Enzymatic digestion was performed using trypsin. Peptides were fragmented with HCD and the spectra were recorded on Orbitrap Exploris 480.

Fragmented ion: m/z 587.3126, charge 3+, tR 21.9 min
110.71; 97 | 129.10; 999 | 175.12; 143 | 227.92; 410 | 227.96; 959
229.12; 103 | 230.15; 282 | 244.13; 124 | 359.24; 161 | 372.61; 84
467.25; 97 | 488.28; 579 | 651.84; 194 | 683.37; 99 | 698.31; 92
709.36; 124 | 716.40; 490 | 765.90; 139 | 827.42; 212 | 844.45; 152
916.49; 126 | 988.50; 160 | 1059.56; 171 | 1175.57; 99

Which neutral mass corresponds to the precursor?
The calculation (m/z − 1.00728) × 3 returns 1758.916 Da.

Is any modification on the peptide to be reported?
Yes, modified as follows: deamidation on N4.

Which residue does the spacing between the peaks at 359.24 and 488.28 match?
The two peaks differ by 129.04; this matches glutamate (E), residue mass 129.04.

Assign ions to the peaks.
* 175.12 = y1 +R
* 359.24 = y3 +IA
* 488.28 = y4 +E
* 716.40 = y6 +EV
* 844.45 = y7 +Q
* 988.50 = y9 +GS
* 1059.56 = y10 +A
* 651.84 = y12^2 +KD
* 709.36 = y13^2 +N[Deamidated]
* 765.90 = y14^2 +I
* 230.15 = b2 +TK
* 916.49 = b9
* 827.42 = y7-NH3
* 683.37 = b6-H2O
* 229.12 = internal-IN[Deamidated]
* 244.13 = internal-N[Deamidated]K

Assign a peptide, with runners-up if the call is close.
TKIN[Deamidated]KDAGSQEVEIAR - 98%

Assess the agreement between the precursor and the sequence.
By calculation the m/z is 587.3110, which means an error of +2.7 ppm.